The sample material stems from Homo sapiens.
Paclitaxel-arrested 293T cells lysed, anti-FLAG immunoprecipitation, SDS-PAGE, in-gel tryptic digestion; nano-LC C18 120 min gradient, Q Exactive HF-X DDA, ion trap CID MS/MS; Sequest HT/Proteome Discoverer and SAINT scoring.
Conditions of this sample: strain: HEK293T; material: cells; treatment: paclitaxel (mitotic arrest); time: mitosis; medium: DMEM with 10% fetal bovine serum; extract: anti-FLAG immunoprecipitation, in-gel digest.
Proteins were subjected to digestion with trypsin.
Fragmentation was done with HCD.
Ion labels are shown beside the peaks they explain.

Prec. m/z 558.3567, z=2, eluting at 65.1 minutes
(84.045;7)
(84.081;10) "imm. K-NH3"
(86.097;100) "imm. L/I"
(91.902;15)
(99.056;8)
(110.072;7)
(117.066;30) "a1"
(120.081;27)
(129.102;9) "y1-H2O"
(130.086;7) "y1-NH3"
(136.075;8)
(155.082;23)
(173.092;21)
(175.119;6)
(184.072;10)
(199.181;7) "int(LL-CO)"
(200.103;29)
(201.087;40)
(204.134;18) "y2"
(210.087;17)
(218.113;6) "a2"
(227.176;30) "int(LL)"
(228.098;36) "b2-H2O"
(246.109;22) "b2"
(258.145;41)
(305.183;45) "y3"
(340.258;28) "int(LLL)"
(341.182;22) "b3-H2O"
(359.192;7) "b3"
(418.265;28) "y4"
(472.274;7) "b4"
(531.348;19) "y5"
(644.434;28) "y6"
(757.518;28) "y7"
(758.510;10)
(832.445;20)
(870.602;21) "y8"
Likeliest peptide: (cam)-STLLLLLTGK - 0.70
Neutral mass: 1114.699 Da